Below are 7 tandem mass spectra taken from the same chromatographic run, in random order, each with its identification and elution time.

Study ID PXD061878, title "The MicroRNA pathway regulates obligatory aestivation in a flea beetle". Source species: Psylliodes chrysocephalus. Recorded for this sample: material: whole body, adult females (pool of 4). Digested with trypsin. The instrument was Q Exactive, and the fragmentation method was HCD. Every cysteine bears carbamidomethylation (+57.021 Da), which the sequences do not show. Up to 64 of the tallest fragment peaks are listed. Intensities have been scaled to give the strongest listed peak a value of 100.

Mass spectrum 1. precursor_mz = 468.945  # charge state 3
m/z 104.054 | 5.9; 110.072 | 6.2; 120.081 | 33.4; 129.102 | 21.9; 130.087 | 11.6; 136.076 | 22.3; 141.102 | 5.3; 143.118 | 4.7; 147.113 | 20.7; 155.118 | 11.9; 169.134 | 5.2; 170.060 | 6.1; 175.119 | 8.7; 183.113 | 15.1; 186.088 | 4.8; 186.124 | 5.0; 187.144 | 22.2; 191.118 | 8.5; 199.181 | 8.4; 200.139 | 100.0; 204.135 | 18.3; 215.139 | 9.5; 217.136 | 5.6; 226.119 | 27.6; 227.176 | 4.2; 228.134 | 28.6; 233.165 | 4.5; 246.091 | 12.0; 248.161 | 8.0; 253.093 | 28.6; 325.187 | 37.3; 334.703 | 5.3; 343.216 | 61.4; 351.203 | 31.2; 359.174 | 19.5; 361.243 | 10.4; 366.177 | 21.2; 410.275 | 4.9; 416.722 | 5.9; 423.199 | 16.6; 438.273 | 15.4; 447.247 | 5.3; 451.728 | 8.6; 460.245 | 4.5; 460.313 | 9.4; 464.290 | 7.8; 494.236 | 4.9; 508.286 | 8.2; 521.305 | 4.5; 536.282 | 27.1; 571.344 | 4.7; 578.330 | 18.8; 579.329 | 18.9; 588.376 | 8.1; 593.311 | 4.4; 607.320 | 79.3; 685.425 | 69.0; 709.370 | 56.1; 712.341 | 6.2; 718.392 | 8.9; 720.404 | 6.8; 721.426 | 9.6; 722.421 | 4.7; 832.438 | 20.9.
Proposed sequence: DHIGLAIPQVITK [99%]
Peaks accounted for:
110.072: immonium H
129.102: y1-H2O
130.087: y1-NH3
147.113: y1
248.161: y2
253.093: b2
325.187: internal PQV
334.703: y6-NH3²⁺
343.216: y6²⁺
361.243: y3
366.177: b3
423.199: b4
438.273: internal IPQV
460.313: y4
508.286: a5
536.282: b5
571.344: y5-NH3
579.329: a6
588.376: y5
607.320: b6
685.425: y6
720.404: b7
tR = 49.8 min

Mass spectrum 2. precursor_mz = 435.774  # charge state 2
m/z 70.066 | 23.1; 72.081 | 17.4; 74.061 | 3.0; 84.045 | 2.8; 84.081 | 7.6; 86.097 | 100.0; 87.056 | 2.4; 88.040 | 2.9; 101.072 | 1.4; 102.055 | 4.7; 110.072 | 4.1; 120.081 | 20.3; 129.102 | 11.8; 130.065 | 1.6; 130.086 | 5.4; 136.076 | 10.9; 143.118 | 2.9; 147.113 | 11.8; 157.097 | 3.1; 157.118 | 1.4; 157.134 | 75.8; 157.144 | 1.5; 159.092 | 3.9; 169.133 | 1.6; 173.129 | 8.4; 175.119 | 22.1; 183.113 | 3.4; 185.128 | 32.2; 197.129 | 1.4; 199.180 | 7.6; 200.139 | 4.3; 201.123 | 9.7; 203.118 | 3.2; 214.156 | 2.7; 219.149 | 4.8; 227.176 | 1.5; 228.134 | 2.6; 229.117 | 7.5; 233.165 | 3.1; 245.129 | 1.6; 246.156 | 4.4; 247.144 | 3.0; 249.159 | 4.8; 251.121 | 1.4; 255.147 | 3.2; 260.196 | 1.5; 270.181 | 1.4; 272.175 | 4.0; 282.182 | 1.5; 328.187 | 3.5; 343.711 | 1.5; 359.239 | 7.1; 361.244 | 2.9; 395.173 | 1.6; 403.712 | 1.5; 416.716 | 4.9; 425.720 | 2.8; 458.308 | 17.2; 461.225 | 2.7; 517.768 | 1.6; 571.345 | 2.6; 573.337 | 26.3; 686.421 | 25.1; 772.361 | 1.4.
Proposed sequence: AIIDVLAR [99%]
Peaks accounted for:
72.081: immonium V
86.097: immonium L/I
88.040: immonium D
157.134: a2
175.119: y1
185.128: b2
199.180: internal II-CO
201.123: internal ID-CO
227.176: internal II
229.117: internal ID
246.156: y2
328.187: internal IDV
343.711: y6²⁺
359.239: y3
458.308: y4
573.337: y5
686.421: y6
tR = 46.2 min

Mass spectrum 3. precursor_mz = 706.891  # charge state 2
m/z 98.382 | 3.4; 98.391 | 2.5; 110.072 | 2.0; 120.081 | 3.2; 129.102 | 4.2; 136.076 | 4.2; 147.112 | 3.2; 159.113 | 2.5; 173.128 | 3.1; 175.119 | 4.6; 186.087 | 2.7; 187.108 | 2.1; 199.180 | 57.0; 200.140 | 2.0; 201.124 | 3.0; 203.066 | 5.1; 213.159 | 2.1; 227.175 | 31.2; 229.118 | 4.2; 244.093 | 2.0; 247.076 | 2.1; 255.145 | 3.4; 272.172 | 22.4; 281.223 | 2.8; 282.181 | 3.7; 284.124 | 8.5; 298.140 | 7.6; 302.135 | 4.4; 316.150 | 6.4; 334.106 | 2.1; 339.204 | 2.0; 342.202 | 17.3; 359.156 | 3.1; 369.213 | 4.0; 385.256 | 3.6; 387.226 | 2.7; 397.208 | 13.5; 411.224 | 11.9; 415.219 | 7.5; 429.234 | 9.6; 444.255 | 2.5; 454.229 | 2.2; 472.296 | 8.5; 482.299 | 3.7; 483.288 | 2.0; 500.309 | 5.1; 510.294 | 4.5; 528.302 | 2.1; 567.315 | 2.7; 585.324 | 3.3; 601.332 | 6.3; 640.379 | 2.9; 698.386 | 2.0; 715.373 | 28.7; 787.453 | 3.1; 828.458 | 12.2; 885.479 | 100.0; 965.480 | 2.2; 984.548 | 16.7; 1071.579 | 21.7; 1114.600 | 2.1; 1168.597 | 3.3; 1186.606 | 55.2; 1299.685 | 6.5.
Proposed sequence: ILDSVGINESLPR [99%]
Peaks accounted for:
159.113: internal SV-CO
173.128: internal SL-CO
175.119: y1
187.108: internal SV
199.180: a2
201.124: internal SL
203.066: internal DS
227.175: b2
229.118: internal LD
244.093: internal NE
255.145: y2-NH3
272.172: y2
284.124: internal DSV-H2O
298.140: internal LDS-H2O
302.135: internal DSV
316.150: internal LDS
342.202: b3
359.156: internal DSVG
385.256: y3
411.224: b4-H2O
415.219: internal LDSV
429.234: b4
500.309: a5
510.294: b5-H2O
528.302: b5
567.315: b6-H2O
585.324: b6
601.332: y5
715.373: y6
828.458: y7
885.479: y8
984.548: y9
1071.579: y10
1168.597: y11-H2O
1186.606: y11
1299.685: y12
tR = 48.0 min

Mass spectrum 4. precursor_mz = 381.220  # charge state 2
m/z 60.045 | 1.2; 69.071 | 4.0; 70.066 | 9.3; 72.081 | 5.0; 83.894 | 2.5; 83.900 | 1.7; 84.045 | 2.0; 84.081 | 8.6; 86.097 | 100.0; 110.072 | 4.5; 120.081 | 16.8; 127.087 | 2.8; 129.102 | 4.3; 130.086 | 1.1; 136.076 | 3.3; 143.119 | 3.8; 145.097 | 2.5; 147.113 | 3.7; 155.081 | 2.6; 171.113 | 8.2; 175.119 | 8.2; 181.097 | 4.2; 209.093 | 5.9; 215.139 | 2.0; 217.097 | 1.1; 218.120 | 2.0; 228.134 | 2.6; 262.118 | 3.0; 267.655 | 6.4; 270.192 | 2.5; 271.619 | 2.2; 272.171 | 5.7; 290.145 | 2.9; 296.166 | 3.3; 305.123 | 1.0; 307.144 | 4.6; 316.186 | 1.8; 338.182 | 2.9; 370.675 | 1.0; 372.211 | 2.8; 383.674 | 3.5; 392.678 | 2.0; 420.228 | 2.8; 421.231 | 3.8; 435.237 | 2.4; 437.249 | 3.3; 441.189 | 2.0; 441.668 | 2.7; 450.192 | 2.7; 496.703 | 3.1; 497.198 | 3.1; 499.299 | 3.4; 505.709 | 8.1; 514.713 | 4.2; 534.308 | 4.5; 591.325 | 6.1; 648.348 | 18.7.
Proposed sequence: IGGPVYR [99%]
Peaks accounted for:
70.066: immonium P
72.081: immonium V
86.097: immonium L/I
127.087: internal GP-CO
136.076: immonium Y
143.119: a2
155.081: internal GP
171.113: b2
175.119: y1
228.134: b3
267.655: y4²⁺
296.166: y5²⁺
338.182: y2
372.211: parent-H2O²⁺
420.228: y3-NH3
437.249: y3
534.308: y4
591.325: y5
648.348: y6
tR = 18.0 min

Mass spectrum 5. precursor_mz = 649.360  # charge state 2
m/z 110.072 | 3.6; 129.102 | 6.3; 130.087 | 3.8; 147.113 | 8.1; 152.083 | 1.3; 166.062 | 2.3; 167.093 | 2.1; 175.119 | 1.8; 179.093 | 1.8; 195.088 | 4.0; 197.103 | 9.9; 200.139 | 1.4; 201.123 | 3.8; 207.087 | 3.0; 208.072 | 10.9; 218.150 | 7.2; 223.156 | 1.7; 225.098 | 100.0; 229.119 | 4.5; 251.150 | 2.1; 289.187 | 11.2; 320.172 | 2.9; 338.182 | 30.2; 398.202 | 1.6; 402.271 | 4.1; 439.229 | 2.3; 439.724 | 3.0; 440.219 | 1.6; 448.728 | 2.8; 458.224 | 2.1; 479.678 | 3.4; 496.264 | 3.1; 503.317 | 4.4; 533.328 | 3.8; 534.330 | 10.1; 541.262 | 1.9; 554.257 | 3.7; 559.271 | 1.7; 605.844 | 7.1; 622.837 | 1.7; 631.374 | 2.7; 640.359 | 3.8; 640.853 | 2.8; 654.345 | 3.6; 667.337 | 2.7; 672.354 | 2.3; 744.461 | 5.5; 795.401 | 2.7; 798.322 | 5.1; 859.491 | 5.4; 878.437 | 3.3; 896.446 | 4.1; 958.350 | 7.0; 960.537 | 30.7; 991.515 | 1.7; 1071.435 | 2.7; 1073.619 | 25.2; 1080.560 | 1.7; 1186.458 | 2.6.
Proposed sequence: SHITDLQTIAAK [99%]
Peaks accounted for:
110.072: immonium H
129.102: y1-H2O
130.087: y1-NH3
147.113: y1
197.103: a2
200.139: y2-H2O
201.123: y2-NH3
207.087: b2-H2O
218.150: y2
223.156: internal HI-CO
225.098: b2
251.150: internal HI
289.187: y3
320.172: b3-H2O
338.182: b3
398.202: b7²⁺
402.271: y4
439.229: b4
439.724: b8-H2O²⁺
448.728: b8²⁺
458.224: internal TDLQ
496.264: b9-H2O²⁺
503.317: y5
554.257: b5
605.844: y11²⁺
631.374: y6
640.359: parent-H2O²⁺
667.337: b6
744.461: y7
795.401: b7
859.491: y8
878.437: b8-H2O
896.446: b8
960.537: y9
991.515: b9-H2O
1073.619: y10
1080.560: b10
Apparently also in the isolation window: IDICCNGYER/2 at m/z 650.28, with y1 175.119, b2 229.119, y6 798.322, y7 958.350, y8 1071.435, y9 1186.458
tR = 25.8 min

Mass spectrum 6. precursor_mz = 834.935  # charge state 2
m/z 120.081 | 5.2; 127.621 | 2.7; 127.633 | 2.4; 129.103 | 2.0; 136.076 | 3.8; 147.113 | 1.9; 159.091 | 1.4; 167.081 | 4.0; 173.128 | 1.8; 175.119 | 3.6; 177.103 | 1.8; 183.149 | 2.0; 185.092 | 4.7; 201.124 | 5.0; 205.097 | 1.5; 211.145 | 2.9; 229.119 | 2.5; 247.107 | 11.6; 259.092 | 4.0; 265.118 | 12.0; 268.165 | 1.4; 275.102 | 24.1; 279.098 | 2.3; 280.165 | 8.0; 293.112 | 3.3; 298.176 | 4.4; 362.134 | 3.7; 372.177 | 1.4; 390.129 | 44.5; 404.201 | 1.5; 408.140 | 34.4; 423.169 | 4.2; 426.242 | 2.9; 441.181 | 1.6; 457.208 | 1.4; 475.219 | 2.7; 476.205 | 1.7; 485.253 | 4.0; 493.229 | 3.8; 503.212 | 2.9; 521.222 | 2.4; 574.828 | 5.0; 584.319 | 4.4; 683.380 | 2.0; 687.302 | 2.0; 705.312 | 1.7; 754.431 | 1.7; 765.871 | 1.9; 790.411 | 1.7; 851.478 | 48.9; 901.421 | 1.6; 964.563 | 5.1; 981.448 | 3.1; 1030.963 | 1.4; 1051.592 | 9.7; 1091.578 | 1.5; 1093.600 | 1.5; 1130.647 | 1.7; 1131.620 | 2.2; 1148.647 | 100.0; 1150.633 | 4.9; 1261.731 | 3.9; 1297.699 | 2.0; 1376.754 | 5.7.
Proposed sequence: EYDLPSLPAVVFYR [99%]
Peaks accounted for:
120.081: immonium F
136.076: immonium Y
167.081: internal PS-H2O
173.128: internal SL-CO
175.119: y1
183.149: internal LP-CO
185.092: internal PS
201.124: internal SL
211.145: internal LP
229.119: internal DL
265.118: a2
268.165: internal PAV
275.102: b2-H2O
279.098: internal YD
280.165: internal LPS-H2O
293.112: b2
298.176: internal LPS
390.129: b3-H2O
408.140: b3
426.242: y7²⁺
485.253: y3
493.229: a4
503.212: b4-H2O
521.222: b4
574.828: y10²⁺
584.319: y4
683.380: y5
687.302: b6-H2O
705.312: b6
754.431: y6
851.478: y7
964.563: y8
1051.592: y9
1130.647: y10-H2O
1131.620: y10-NH3
1148.647: y10
1261.731: y11
1376.754: y12
tR = 78.9 min

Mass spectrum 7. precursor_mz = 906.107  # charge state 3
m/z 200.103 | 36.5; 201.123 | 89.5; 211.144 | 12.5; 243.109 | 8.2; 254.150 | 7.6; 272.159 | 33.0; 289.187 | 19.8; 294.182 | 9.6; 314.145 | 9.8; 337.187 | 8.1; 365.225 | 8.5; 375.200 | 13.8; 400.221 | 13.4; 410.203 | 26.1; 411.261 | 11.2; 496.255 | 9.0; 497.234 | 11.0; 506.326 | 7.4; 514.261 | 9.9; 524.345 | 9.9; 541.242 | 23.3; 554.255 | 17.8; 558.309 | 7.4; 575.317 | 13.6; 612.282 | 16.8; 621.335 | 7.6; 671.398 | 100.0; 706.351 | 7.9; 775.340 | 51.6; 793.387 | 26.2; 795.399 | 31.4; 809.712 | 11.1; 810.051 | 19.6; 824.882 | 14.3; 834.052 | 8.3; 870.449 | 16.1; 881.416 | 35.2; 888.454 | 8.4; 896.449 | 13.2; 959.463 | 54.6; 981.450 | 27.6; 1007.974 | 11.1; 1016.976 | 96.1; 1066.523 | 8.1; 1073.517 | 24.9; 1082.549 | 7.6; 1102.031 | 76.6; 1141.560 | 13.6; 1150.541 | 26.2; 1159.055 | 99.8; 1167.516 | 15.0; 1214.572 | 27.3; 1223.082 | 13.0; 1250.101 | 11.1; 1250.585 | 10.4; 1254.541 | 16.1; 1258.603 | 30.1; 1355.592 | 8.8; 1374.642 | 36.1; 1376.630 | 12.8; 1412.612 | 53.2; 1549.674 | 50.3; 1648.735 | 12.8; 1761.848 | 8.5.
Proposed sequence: SLAQNGIDGVLVHGTSGEGMSMTVAER [99%]
Peaks accounted for:
200.103: internal AQ
201.123: b2
243.109: internal QN
254.150: b3-H2O
272.159: b3
314.145: internal AQN
375.200: y3
400.221: b4
496.255: b5-H2O
497.234: b5-NH3
514.261: b5
554.255: b6-NH3
575.317: y5
706.351: y6
775.340: y15²⁺
793.387: y7
795.399: b17-NH3²⁺
824.882: y16²⁺
881.416: y17²⁺
959.463: y19²⁺
981.450: y9
1007.974: y20-H2O²⁺
1016.976: y20²⁺
1073.517: y21²⁺
1102.031: y22²⁺
1150.541: y23-NH3²⁺
1159.055: y23²⁺
1167.516: y11
1214.572: y24-NH3²⁺
1223.082: y24²⁺
1250.101: y25-NH3²⁺
1254.541: y12
1258.603: y25²⁺
1355.592: y13
1412.612: y14
1549.674: y15
1648.735: y16
1761.848: y17
tR = 52.1 min